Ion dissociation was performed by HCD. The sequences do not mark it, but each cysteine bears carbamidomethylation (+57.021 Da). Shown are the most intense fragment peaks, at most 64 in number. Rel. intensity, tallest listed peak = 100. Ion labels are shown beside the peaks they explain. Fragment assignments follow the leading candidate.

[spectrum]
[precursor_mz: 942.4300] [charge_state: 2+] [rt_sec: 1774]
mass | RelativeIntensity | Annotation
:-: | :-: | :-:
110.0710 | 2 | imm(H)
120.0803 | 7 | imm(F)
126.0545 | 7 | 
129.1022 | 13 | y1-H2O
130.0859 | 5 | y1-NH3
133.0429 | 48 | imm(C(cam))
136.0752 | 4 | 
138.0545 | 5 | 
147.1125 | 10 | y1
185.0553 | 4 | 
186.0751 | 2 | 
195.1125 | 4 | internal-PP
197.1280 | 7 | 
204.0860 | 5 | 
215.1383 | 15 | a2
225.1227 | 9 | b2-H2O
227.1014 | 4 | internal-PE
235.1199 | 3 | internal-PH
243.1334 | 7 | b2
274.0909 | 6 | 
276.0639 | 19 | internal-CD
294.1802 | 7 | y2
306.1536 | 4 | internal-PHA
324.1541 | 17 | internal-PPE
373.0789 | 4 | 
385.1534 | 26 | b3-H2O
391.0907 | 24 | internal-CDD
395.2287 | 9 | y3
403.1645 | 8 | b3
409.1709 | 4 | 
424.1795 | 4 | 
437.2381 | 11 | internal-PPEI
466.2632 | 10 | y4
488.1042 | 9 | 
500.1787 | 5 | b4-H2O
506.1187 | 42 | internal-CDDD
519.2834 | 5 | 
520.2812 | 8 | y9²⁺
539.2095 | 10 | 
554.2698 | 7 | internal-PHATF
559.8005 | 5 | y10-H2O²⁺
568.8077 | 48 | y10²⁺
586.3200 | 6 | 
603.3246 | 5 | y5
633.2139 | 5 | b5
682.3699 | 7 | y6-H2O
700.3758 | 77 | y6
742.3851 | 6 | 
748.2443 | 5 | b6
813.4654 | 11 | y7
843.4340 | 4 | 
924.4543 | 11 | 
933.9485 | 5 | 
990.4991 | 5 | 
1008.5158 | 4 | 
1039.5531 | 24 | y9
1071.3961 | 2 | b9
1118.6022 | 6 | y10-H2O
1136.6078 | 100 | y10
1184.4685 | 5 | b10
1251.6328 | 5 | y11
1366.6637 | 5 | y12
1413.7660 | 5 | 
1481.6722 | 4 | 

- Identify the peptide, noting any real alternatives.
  {"ELCDDDPPEIPHATFK": "99%"}

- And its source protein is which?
  Interleukin-2 receptor subunit alpha (IL2RA, P01589), residues 22 to 37.

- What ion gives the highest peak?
  The peak at m/z 1136.6078 belongs to y10, i.e. the last 10 residues (PPEIPHATFK), charge 1+.